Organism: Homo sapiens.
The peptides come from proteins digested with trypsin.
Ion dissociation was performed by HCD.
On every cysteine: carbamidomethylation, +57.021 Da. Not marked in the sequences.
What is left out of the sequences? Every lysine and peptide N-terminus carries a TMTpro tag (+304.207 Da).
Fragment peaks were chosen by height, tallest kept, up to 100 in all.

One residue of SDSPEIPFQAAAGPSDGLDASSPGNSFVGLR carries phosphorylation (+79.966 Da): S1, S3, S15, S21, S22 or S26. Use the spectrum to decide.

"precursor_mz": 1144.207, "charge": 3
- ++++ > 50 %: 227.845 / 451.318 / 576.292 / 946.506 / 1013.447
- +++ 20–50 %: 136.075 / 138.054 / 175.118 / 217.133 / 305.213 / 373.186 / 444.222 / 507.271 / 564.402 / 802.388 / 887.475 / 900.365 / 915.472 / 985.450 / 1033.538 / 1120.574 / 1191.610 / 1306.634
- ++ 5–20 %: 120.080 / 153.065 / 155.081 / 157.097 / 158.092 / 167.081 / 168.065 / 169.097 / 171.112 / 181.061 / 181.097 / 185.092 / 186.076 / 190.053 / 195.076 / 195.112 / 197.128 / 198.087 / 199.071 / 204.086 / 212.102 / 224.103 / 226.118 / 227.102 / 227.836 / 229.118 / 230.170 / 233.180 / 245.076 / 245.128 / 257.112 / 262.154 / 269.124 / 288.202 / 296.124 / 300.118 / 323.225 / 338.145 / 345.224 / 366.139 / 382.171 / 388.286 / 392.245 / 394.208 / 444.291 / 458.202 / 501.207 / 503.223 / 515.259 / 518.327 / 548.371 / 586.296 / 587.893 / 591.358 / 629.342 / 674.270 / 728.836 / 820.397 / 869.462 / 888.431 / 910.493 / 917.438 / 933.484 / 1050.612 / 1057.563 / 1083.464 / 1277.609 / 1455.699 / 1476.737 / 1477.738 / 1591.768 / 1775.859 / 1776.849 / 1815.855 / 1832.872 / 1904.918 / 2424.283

SDS(ph)PEIPFQAAAGPSDGLDASSPGNSFVGLR, modified at S3. Compatible with b1 at 392.245 and b2 at 507.271: S3. Not compatible: S1. On the basis of b5 at 900.365, b6 at 1013.447 and y19 at 1832.872, the site that fits is S3, not S15. Agreement with b5 at 900.365, b6 at 1013.447 and y11 at 1120.574 is found for S3 but not for S21.

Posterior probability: 0.99
Peak annotations:
b6: 1013.447
b3-H3PO4: 576.292
y9: 946.506
y1: 175.118
internal PFQ: 373.186
b6-H3PO4: 915.472
b5: 900.365
y11: 1120.574
y13: 1306.634
y12: 1191.610
b5-H3PO4: 802.388
internal PF-CO: 217.133
b2: 507.271
a6: 985.450
y10: 1033.538
intact tag: 305.213
internal PFQA: 444.222
internal PS-H2O: 167.081
y15+i: 1477.738
y15: 1476.737
F immonium: 120.080
y18+i: 1776.849
internal AGP: 226.118
internal GP: 155.081
y19: 1832.872
y3: 345.224
internal PFQAA: 515.259
internal PF: 245.128
y4: 444.291
b3: 674.270
internal PGNSF: 503.223
y18: 1775.859
y5: 591.358
internal PS: 185.092
internal PFQAAA: 586.296
internal GL: 171.112
internal PGN: 269.124
internal PE: 227.102
y19-NH3: 1815.855
b1: 392.245
y18(2+): 888.431
internal VG: 157.097
y2: 288.202
internal LD: 229.118
internal PSD: 300.118
y1-NH3: 158.092
y16: 1591.768